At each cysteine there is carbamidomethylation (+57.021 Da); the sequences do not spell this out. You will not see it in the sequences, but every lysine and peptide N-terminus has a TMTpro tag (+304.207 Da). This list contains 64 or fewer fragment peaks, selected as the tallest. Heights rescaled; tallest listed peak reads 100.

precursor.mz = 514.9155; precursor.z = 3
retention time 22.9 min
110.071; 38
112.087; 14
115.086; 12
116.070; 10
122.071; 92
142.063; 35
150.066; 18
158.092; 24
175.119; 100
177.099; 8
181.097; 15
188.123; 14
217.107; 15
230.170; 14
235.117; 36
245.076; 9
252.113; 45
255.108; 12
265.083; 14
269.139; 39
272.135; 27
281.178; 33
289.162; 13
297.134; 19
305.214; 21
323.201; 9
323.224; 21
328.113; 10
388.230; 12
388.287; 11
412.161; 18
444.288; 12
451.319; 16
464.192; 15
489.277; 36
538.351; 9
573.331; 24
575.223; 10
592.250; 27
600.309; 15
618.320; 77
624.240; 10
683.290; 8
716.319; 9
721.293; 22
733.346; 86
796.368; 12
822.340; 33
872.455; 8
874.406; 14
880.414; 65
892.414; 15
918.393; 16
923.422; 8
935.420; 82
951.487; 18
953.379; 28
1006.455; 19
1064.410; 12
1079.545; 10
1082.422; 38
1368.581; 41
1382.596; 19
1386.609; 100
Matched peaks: 175.119 y1; 464.192 y3; 592.250 y4; 721.293 y5; 822.340 y6; 953.379 y7; 1082.422 y8; 951.487 b5; 1079.545 b6; 158.092 y1-NH3; 575.223 y4-NH3; 1064.410 y8-H2O; 573.331 b2-NH3; 112.087 imm R-NH3; 305.214 tag ion
Shortlist:
1. REMTEQCER: 99%
Chemical formula: C54[13C]7H104N18[15N]2O22S2
Calculated mass: 1541.7251 Da
Explained intensity: 24%
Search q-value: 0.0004
Species: Mus musculus
Observed mass: 1541.725 Da
Stretches of unproven order: C7-E8

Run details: Sample source (organism): Mus musculus. Recorded for this sample: material: chondrocytes; extract: total protein (unenriched); fraction: 11. Proteins were subjected to digestion with trypsin. What were the spectra measured on? Orbitrap Fusion Lumos.